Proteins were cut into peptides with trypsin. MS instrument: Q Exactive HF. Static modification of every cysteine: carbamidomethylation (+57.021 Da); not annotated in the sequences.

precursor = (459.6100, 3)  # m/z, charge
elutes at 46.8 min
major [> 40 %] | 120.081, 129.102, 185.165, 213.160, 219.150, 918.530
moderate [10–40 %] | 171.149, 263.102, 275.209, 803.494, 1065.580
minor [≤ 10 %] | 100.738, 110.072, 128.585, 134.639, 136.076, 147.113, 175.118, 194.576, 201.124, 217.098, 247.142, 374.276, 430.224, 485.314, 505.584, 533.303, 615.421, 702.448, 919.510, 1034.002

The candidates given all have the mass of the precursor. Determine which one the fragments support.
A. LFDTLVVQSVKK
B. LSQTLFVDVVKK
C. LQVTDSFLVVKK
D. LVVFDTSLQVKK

Option D: LVVFDTSLQVKK.

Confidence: secure, 99%
Ion assignments: 120.081: imm. F, 129.102: y1-H2O, 147.113: y1, 185.165: a2, 201.124: int SL, 213.160: b2, 219.150: int VF-CO, 247.142: int VF, 263.102: int FD, 275.209: y2, 374.276: y3, 485.314: y4-NH3, 533.303: y9++, 615.421: y5, 702.448: y6, 803.494: y7, 918.530: y8, 1065.580: y9